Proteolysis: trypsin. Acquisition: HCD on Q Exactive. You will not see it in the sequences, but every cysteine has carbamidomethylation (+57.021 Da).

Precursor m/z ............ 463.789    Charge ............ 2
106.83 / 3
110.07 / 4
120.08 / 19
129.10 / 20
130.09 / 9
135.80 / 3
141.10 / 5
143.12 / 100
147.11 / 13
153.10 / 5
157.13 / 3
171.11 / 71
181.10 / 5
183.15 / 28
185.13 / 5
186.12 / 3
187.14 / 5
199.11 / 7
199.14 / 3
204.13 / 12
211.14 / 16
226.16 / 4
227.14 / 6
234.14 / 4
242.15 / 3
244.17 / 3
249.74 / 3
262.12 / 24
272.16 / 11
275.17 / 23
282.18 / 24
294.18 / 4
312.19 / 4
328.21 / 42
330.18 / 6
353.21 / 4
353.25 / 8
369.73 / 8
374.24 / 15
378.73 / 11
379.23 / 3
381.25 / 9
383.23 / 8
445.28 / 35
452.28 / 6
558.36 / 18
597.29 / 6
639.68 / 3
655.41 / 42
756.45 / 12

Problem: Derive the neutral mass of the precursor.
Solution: 925.563 Da, which is the difference m/z − 1.00728 multiplied by 2.

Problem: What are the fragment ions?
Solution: y1+ +K = 147.11 | y2+ +G = 204.13 | y3+ +A = 275.17 | y4+ +V = 374.24 | y5+ +A = 445.28 | y6+ +I = 558.36 | y7+ +P = 655.41 | y7++ = 328.21 | y8+ +T = 756.45 | y8++ = 378.73 | b2+ +GI = 171.11 | b3+ +T = 272.16 | y1-H2O+ = 129.10 | y1-NH3+ = 130.09 | y2-H2O+ = 186.12 | y8-H2O++ = 369.73 | b2-H2O+ = 153.10 | a2+ = 143.12 | a3+ = 244.17 | internal IA-CO = 157.13 | internal TP-H2O = 181.10 | internal PI-CO = 183.15 | internal IA = 185.13 | internal TP = 199.11 | internal PI = 211.14 | internal PIA = 282.18 | internal ITP-H2O = 294.18 | internal ITP = 312.19 | internal PIAV = 381.25 | internal TPIA = 383.23 | internal PIAVA = 452.28

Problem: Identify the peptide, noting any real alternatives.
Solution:
#1 GITPIAVAGK	confident